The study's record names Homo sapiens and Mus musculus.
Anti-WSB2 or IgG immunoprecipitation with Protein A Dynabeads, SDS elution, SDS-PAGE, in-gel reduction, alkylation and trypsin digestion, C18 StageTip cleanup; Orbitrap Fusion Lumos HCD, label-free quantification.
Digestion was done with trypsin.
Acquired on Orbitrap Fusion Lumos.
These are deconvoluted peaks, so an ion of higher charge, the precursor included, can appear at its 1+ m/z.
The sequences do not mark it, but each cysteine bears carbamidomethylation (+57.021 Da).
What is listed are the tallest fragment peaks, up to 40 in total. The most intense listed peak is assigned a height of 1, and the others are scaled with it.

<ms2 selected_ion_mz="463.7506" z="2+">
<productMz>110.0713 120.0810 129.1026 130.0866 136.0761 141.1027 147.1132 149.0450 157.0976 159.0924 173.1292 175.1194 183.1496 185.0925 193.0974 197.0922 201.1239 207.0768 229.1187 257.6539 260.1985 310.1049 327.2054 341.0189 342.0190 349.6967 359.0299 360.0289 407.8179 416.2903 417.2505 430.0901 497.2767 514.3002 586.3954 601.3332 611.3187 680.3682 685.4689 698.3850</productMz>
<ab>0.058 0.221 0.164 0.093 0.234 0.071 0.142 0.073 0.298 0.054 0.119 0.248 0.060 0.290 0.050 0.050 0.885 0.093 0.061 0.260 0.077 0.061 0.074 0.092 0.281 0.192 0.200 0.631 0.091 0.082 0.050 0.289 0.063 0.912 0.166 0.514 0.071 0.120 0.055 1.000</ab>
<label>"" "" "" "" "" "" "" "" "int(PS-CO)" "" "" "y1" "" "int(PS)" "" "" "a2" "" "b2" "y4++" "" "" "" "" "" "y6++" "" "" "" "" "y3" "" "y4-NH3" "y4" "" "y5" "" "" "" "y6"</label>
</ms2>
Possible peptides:
1. DLPSPIER (secure)
Molecular formula: C40H67N11O14
Precursor mass error: -0.3 ppm
Observed mass: 925.487 Da
Residues the ladder does not order: D1-L2, I6-E7